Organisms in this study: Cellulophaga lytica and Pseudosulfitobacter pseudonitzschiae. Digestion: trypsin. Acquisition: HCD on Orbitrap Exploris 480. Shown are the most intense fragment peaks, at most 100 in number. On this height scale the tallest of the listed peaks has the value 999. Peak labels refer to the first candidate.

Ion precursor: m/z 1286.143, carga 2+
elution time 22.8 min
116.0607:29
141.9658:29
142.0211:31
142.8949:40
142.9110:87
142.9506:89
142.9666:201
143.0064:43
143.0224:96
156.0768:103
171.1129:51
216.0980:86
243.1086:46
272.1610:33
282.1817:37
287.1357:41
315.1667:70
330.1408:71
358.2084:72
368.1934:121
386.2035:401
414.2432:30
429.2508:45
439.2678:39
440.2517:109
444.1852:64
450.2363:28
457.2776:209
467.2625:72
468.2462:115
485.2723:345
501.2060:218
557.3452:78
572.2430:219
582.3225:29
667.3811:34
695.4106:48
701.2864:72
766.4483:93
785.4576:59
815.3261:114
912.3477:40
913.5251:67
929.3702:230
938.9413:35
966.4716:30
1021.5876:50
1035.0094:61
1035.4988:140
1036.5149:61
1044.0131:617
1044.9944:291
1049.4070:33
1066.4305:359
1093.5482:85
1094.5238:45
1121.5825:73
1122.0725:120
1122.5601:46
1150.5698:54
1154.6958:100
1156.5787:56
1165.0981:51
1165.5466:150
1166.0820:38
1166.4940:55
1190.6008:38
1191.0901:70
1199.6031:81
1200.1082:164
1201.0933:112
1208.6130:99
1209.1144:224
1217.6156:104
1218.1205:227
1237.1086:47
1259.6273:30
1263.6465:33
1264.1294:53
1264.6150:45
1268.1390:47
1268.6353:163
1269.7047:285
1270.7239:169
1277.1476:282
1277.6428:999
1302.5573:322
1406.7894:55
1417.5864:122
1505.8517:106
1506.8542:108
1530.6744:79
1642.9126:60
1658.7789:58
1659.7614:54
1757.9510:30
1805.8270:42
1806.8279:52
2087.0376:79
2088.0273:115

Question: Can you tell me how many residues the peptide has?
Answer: 24 residues long.

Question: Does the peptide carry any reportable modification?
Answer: No modifications to list.

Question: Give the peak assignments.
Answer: 156.0768: y_1 +H; 243.1086: y_2 +S; 330.1408: y_3 +S; 444.1852: y_4 +N; 501.2060: y_5 +G; 572.2430: y_6 +A; 701.2864: y_7 +E; 815.3261: y_8 +N; 929.3702: y_9 +N; 1066.4305: y_10 +H; 1302.5573: y_12 +HV; 1417.5864: y_13 +D; 1530.6744: y_14 +I; 1658.7789: y_15 +K; 1805.8270: y_16 +F; 938.9413: y_17 2+ +A; 1044.0131: y_19 2+ +PL; 1093.5482: y_20 2+ +V; 1150.5698: y_21 2+ +N; 1201.0933: y_22 2+ +T; 171.1129: b_2 +VA; 272.1610: b_3 +T; 386.2035: b_4 +N; 485.2723: b_5 +V; 582.3225: b_6 +P; 695.4106: b_7 +L; 766.4483: b_8 +A; 913.5251: b_9 +F; 1154.6958: b_11 +KI; 1406.7894: b_13 +DH; 1505.8517: b_14 +V; 1642.9126: b_15 +H; 1121.5825: b_21 2+; 1165.0981: b_22 2+ +S; 1208.6130: b_23 2+ +S; 912.3477: y_9-NH3; 1049.4070: y_10-NH3; 1035.0094: y_19-H2O 2+; 1035.4988: y_19-NH3 2+; 368.1934: b_4-H2O; 467.2625: b_5-H2O; 468.2462: b_5-NH3; 1156.5787: b_22-NH3 2+; 1199.6031: b_23-H2O 2+; 1200.1082: b_23-NH3 2+; 358.2084: a_4; 457.2776: a_5; 1277.1476: parent-H2O 2+; 1277.6428: parent-NH3 2+; 216.0980: int TN; 282.1817: int PLA; 287.1357: int ATN; 315.1667: int TNV; 429.2508: int PLAF; 557.3452: int PLAFK; 1209.1144: b_23 2+ isotope; 1506.8542: b_14 isotope; 1806.8279: y_16 isotope

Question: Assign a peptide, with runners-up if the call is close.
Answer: VATNVPLAFKIDHVHNNEAGNSSH (confidence 99%)

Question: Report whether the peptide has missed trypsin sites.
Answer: missed=1; after K10.

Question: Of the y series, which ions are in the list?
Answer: y1, y2, y3, y4, y5, y6, y7, y8, y9, y10, y12, y13, y14, y15, y16, y17, y19, y20, y21 and y22.